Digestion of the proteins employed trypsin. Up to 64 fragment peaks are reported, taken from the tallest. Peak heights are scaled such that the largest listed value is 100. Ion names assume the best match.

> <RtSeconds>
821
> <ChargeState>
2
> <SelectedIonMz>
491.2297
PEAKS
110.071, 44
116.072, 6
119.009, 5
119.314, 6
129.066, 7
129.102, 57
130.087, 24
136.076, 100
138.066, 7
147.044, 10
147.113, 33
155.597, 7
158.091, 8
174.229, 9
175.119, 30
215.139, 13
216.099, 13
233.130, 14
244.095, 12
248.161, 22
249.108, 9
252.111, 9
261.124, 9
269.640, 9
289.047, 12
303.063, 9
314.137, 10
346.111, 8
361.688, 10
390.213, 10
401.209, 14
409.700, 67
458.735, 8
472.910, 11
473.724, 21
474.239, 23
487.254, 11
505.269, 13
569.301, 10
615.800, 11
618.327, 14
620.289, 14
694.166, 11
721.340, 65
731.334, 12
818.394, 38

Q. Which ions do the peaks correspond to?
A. y(1)-H2O (129.10), y(1)-NH3 (130.09), imm. Y (136.08), y(1) (147.11), internal DQ-CO (216.10), a(2) (233.13), internal DQ (244.10), y(2) (248.16), b(2) (261.12), internal PTD (314.14), y(7)++ (409.70), y(4)-H2O (487.25), y(4) (505.27), y(5) (620.29), y(6) (721.34), y(7) (818.39)

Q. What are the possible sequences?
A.
1. YPTDQETK (prob. 99%)

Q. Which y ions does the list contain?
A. y1, y2, y4, y5, y6 and y7.

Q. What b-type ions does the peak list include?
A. b2.